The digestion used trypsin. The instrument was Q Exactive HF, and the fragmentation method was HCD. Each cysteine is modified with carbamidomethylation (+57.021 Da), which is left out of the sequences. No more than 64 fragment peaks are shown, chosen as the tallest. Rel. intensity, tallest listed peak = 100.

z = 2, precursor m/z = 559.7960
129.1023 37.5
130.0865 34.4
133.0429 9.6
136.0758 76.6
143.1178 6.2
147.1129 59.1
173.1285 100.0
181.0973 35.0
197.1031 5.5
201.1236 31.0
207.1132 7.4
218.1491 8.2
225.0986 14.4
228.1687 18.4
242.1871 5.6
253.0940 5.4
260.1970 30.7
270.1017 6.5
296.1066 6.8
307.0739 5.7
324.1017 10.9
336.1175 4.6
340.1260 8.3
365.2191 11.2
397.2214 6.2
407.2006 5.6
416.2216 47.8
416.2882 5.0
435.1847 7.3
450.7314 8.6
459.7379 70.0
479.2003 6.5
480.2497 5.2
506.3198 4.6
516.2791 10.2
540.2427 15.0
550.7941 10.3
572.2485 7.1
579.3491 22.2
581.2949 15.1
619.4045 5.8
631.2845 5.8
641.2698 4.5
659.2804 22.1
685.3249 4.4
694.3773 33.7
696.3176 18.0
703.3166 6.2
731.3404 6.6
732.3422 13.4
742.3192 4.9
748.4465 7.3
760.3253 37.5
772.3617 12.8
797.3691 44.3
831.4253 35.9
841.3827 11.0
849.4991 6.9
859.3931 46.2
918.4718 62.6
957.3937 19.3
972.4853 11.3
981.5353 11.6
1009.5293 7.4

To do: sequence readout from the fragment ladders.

A precursor at m/z 559.7960 with charge 2+ means a neutral mass of 1117.577 Da.

y series, C-terminal residue first, counted from water plus a proton (19.018):
y1 147.1129: +128.0951 = K
y2 260.1970: +113.0841 = L/I
y(n) 416.2882: +156.0912 = possibly R, or G + V (order not shown)
y(n) 579.3491: +163.0609 = Y
y(n) 694.3773: +115.0282 = D
y(n) 918.4718: +224.0945 = possibly H + S (order not shown)
Step from the final y ion to the whole peptide (MH+): 200.11 = possibly L/I + S, or T + V (order not shown)

The b ladder begins at 1.007 (a proton) and is read from the N-terminus:
b2 201.1236: +200.1163 = possibly L/I + S, or T + V (order not shown)
b(n) 540.2427: +339.1191 = a gap that this step does not resolve
b(n) 760.3253: +220.0826 = possibly G + Y (order not shown)
b(n) 859.3931: +99.0678 = V
b(n) 972.4853: +113.0922 = L/I
From the end of the b ladder to the whole peptide (MH+, less water): 128.09 = K

Between the cleavages of b 760.3253 and y 416.2882, by the precursor mass: 57.02 = G

That gives [200.1163 Da][224.0945 Da]DYGVLK; these steps do not settle the rest. L is written for L/I.

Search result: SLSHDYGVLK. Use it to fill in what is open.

Gap 200.1163 -> SL (200.116)
Gap 224.0945 -> SH (224.091)
Calculated mass 1117.577 Da; observed 1117.577 Da.

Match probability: 99%
Fragment matches:
y1-H2O: 129.1023
y1-NH3: 130.0865
immonium Y: 136.0758
y1: 147.1129
a2: 173.1285
internal SH-CO: 197.1031
b2: 201.1236
internal SH: 225.0986
y2-H2O: 242.1871
internal HD: 253.0940
y2: 260.1970
internal DYG: 336.1175
internal SHD: 340.1260
b4-H2O: 407.2006
y7²⁺: 416.2216
y4: 416.2882
internal DYGV: 435.1847
y8-H2O²⁺: 450.7314
y8²⁺: 459.7379
y9²⁺: 516.2791
b5: 540.2427
precursor-H2O²⁺: 550.7941
y5: 579.3491
y6: 694.3773
b7-H2O: 742.3192
b7: 760.3253
b8-H2O: 841.3827
b8: 859.3931
y8: 918.4718
b9: 972.4853
Likely also present: YCTDTDFAK/2 at m/z 560.73, with y2 218.1491, b2 324.1017, y3 365.2191, y5 581.2949, y6 696.3176, y7 797.3691, y8 957.3937